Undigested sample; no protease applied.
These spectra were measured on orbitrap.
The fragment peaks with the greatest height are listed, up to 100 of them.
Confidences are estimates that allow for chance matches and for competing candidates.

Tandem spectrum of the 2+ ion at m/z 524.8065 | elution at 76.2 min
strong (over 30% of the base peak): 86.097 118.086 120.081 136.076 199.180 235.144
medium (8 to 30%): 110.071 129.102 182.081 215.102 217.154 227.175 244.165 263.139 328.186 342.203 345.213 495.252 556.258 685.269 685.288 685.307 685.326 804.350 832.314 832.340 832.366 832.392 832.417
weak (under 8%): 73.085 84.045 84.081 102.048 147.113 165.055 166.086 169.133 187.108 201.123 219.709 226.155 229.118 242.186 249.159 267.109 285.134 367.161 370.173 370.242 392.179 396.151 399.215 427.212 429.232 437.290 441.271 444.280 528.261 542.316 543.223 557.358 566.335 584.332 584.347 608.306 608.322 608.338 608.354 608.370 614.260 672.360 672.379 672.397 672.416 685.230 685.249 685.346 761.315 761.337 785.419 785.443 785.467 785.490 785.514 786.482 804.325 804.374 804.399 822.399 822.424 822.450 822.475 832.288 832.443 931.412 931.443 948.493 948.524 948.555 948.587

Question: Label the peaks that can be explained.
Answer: {"y1+ +Y": 182.081, "y3+ +QG": 367.161, "y4+ +K": 495.252, "y5+ +L": 608.338, "y7+ +DV": 822.424, "b2+ +IL": 227.175, "b3+ +D": 342.203, "b4+ +V": 441.271, "a2+": 199.180, "int LDV": 328.186, "int LKQ": 370.242, "Q-NH3 immonium": 84.045, "K-NH3 immonium": 84.081, "L/I immonium": 86.097, "Y immonium": 136.076}

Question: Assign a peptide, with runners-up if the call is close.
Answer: {"ILDVLKQGY": "95%"}

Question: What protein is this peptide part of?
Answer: Switch-associated protein 70 (SWAP70, Q9UH65), residues 208 to 216.

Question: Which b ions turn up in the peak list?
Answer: b2, b3 and b4.

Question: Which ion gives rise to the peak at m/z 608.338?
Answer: The ion at m/z 608.338 is y5+, corresponding to the last 5 residues (LKQGY), charge 1+.

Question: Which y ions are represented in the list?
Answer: y1, y3, y4, y5 and y7.